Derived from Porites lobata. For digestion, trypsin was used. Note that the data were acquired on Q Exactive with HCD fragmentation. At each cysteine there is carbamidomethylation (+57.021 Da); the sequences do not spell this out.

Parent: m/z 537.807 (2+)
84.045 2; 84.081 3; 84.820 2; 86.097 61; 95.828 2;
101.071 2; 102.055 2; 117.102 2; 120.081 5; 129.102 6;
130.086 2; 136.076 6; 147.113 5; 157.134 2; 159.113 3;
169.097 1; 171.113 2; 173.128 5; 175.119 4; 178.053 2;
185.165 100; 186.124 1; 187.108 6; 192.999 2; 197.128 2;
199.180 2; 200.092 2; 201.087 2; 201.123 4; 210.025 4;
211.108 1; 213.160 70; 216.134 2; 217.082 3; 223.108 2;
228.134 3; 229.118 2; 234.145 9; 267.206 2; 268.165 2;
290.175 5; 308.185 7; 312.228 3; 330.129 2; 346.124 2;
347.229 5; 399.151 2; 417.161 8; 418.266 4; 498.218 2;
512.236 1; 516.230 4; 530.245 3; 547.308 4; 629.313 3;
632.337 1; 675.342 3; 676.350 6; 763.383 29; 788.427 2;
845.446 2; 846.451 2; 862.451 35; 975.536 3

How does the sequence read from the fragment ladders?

Precursor: m/z 537.807; charge: 2+; neutral mass: 1073.599 Da.

y series from the C-terminal end, starting value H2O + H+ (19.018):
y1 147.113: +128.095 = K
y2 234.145: +87.032 = S
y3 347.229: +113.084 = L/I
y4 418.266: +71.037 = A
y5 547.308: +129.042 = E
y6 676.350: +129.042 = E
y7 763.383: +87.033 = S
y8 862.451: +99.068 = V
y9 975.536: +113.085 = L/I
Going from the last y ion to the whole peptide (MH+): 99.07 = V

b series, read from the N-terminus, beginning at a proton (1.007):
b2 213.160: +212.153 = a gap consistent with L/I + V
b3 312.228: +99.068 = V

The peptide matched here is VLVSEEAISK; its mass is calculated as 1073.597 Da. These steps cannot tell L from I.

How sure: 99%
Interpreted peaks:
147.113,y1
234.145,y2
347.229,y3
418.266,y4
547.308,y5
676.350,y6
763.383,y7
862.451,y8
975.536,y9
213.160,b2
312.228,b3
129.102,y1-H2O
130.086,y1-NH3
216.134,y2-H2O
185.165,a2
159.113,internal-VS-CO
169.097,internal-VS-H2O
173.128,internal-IS-CO
187.108,internal-VS
201.087,internal-EA
201.123,internal-IS
217.082,internal-SE
330.129,internal-EEA
346.124,internal-SEE
417.161,internal-SEEA
84.045,imm. E-H2O
84.081,imm. K-NH3
86.097,imm. L/I
102.055,imm. E